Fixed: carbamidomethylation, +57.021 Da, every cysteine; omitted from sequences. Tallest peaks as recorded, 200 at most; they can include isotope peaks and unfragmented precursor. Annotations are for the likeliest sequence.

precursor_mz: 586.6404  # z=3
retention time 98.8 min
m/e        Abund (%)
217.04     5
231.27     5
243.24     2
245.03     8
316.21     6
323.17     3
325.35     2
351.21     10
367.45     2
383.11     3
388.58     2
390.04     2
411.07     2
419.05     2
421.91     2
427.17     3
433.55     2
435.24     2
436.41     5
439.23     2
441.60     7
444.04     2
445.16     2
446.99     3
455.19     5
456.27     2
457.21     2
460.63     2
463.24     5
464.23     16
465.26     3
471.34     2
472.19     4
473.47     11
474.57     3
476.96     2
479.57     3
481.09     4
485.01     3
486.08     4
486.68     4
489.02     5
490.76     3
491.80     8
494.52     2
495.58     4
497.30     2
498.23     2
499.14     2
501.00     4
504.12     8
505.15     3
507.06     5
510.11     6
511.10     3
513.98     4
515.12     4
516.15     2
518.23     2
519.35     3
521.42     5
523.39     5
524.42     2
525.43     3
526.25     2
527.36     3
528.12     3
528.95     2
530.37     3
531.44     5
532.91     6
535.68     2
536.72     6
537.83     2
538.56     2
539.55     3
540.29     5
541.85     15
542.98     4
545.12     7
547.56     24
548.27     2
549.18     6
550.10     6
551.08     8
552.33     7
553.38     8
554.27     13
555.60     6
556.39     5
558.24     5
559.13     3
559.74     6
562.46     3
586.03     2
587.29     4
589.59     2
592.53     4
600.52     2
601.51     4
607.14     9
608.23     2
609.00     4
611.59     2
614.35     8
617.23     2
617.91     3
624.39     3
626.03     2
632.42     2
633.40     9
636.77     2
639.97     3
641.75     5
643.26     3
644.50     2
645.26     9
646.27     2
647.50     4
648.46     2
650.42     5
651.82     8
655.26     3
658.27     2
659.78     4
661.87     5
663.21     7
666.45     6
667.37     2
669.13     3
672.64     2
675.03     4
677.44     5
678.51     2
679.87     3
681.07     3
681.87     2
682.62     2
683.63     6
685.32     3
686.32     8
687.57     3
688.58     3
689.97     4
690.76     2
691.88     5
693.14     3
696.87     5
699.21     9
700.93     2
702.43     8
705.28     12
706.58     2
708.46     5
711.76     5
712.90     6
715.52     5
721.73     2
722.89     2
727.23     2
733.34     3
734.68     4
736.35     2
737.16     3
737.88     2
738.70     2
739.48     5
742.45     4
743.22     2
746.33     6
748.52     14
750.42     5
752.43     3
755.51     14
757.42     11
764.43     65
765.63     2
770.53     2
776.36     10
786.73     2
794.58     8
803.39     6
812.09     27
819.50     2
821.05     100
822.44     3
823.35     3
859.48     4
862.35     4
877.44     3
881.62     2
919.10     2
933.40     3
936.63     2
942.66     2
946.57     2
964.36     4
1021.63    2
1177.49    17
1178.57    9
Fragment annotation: y8 (794.58), y10++ (491.80), y15++ (757.42), b2 (245.03), b4 (463.24), b6 (705.28), b7 (776.36), b8 (877.44), b9 (964.36), b11 (1177.49), b15++ (764.43), b16++ (821.05), y15-H2O++ (748.52), b15-H2O++ (755.51), b16-H2O++ (812.09), b11 M+1 (1178.57)
Peptide: DEAFEIATSGRPGPVLV
P(correct): 0.99
PTMs: none; Chemical formula: C78H124N20O26; Calculated monoisotopic mass: 1756.8996 Da; Share of listed intensity explained: 30%; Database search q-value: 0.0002; Protein match: Acetolactate synthase, mitochondrial (ilv1, P36620); Observed mass: 1756.899 Da; Order not fixed by the main ion series: D1-E2, A3-F4, E5-I6, G10-R11, P12-V15

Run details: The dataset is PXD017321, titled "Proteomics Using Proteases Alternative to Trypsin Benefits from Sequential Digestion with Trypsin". The material is from Schizosaccharomyces pombe OY26. Sample details: strain: oy26; material: whole cell lysate; extract: in-gel digest with AspN. The protease used was Asp-N. Measured on LTQ Orbitrap Elite (CID). Fragment masses are of low resolution, good to about 0.5 m/z.